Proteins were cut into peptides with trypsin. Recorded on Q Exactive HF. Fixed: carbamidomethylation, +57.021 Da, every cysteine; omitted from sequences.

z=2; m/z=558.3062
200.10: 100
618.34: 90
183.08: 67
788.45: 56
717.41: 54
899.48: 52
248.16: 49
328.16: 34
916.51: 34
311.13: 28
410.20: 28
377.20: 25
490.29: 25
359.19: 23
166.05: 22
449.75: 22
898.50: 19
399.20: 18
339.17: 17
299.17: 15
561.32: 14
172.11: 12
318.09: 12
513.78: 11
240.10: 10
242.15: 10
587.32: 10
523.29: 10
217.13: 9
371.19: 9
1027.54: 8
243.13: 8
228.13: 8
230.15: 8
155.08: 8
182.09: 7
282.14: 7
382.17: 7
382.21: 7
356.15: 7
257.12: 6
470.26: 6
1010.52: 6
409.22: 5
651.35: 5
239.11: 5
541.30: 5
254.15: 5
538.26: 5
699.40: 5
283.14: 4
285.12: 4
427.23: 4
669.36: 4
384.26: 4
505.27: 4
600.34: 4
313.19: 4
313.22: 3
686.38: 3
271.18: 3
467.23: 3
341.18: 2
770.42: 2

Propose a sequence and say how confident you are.
AQQAVGALETK, 0.99

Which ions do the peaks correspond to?
248.16 y2, 377.20 y3, 490.29 y4, 561.32 y5, 618.34 y6, 717.41 y7, 788.45 y8, 916.51 y9, 200.10 b2, 328.16 b3, 399.20 b4, 230.15 y2-18, 359.19 y3-18, 600.34 y6-18, 699.40 y7-18, 898.50 y9-18, 899.48 y9-17, 449.75 y9-18^2, 1027.54 y10-17, 513.78 y10-18^2, 182.09 b2-18, 183.08 b2-17, 311.13 b3-17, 382.17 b4-17, 538.26 b6-17, 172.11 a2, 228.13 int AVG, 242.15 int GAL, 243.13 int LE, 257.12 int QQ, 299.17 int QAV, 371.19 int GALE, 427.23 int QQAV

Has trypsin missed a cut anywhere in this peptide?
None were missed.

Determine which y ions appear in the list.
y2, y3, y4, y5, y6, y7, y8 and y9.